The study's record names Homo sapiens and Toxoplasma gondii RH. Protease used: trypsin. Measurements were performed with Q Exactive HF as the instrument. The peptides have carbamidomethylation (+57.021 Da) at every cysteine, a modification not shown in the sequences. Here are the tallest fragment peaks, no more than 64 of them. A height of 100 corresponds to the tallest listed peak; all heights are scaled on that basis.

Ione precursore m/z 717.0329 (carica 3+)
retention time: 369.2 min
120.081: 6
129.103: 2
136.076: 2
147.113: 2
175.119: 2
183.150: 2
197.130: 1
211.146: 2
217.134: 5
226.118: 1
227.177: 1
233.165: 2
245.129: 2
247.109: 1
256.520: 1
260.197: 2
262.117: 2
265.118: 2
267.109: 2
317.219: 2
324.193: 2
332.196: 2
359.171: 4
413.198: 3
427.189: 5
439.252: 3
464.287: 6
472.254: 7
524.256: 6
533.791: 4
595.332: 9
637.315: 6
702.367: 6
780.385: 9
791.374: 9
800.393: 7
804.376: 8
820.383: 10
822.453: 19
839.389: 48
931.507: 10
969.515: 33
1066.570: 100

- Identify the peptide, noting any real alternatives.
  SPAGNPLSDPFPFNLMFGLK
Confidence in the match: 99%

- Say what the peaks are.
  y9 at 1066.570 | b9 at 839.389 | y8 at 969.515 | y7 at 822.453 | y5 at 595.332 | int. PFNL at 472.254 | y4 at 464.287 | immonium F at 120.081 | int. PF-CO at 217.134 | b5 at 427.189 | int. PFN at 359.171 | y9 2+ at 533.791 | y1-H2O at 129.103 | y1 at 147.113 | y3 at 317.219 | int. PF at 245.129 | y2 at 260.197 | int. FN at 262.117 | int. PL-CO at 183.150 | int. PL at 211.146 | int. PAG at 226.118